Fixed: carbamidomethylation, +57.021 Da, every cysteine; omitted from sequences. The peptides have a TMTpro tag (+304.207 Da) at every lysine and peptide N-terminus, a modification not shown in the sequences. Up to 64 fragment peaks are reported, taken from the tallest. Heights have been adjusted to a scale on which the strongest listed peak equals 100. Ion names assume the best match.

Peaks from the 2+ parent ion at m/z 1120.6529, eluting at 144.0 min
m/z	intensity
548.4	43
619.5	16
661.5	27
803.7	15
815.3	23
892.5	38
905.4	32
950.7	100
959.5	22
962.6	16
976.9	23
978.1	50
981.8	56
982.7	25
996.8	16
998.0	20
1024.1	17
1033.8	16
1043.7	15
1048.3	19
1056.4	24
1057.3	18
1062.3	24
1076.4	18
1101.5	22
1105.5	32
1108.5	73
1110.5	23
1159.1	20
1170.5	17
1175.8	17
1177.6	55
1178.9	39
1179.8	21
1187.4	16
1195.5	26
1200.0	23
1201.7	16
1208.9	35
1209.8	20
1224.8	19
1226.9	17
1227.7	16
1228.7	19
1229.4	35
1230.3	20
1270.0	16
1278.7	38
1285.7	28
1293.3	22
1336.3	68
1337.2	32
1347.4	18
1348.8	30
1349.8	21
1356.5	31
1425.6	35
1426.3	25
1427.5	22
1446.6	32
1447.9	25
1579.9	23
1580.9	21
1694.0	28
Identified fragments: 548.4 is y2 +PK; 661.5 is y3 +L; 962.6 is y6 +SVD; 1348.8 is y10; 892.5 is b5; 1278.7 is b9; 1579.9 is b12 +SVD; 1043.7 is y7-H2O; 1349.8 is y10 isotope; 1580.9 is b12 isotope
Peptide call: VFLLDGTEVSVDLPK (0.90)
Modifications: only the fixed ones
Precursor mass error: -2.2 ppm
Matched intensity: 15%
Backbone bonds with an ion: 4 of 14
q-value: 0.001
Observed mass: 2239.291 Da
Order not fixed by the main ion series: V1-D5, G6-V9, S10-D12, P14-K15

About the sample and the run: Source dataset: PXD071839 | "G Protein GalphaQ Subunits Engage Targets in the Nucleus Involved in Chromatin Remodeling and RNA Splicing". Sample: Homo sapiens. The sample: strain: HEK293A; material: cells; extract: streptavidin pulldown of biotinylated proteins; multiplexed conditions: Galphaq(Q209L)-TurboID, Galphaq(wild type)-TurboID, TurboID-CaaX control. The sample was digested using trypsin. Note that the data were acquired on Orbitrap Fusion with CID fragmentation. The fragment scans are low resolution (about ±0.5 m/z).